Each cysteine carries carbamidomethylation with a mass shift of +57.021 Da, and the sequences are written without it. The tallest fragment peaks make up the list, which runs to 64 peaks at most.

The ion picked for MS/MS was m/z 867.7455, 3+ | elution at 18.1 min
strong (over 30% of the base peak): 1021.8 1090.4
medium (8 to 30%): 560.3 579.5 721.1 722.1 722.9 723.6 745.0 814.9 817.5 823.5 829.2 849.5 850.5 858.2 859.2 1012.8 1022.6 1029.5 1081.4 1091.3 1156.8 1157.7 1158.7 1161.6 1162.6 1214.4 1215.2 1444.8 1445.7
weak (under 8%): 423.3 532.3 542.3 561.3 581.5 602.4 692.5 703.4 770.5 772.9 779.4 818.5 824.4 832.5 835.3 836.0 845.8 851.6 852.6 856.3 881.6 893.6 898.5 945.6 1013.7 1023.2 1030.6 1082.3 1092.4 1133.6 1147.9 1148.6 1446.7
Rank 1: PGMHHPIQMKPADSEKNNAVEDR
Probability correct: 0.99
PTMs: none | Molecular formula: C108H173N35O36S2 | Monoisotopic mass: 2600.2224 Da | Mass error: -3.0 ppm | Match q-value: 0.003 | Protein match: CUGBP Elav-like family member 1 (CELF1, Q92879) | Location: 86-108 | Observed mass: 2600.215 Da | Order not shown by the fragments: P1-H4, P6-I7, P11-D13, S14-E15, N18-E21
Identified fragments: 1021.8: y18++; 1090.4: y19++; 560.3: b5; 722.9: y13++; 1214.4: b22++; 721.1: b13++; 1157.7: b10; 1161.6: y10; 1444.8: y13; 1156.8: b21++; 1012.8: y18-H2O++; 1445.7: y13 13C; 817.5: y7; 1162.6: y10 13C; 829.2: b15++; 579.5: b10++; 1029.5: b9; 561.3: b5 13C; 945.6: y8; 770.5: b7; 581.5: y10++; 818.5: y7 13C; 542.3: b5-H2O; 532.3: a5; 423.3: b4; 703.4: y6; 898.5: b8; 881.6: b8-NH3; 1030.6: b9 13C

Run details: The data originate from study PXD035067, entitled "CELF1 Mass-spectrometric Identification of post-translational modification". Derived from Homo sapiens. Conditions of this sample: strain: MCF-10A; material: cells, GFP-CELF1 immunoprecipitate gel band; genotype: overexpression of GFP-tagged wild-type CELF1; extract: trypsin digest. The proteins were cleaved with trypsin. These are CID spectra acquired on Orbitrap Fusion Lumos. MS2 resolution: low (0.5 m/z tolerance).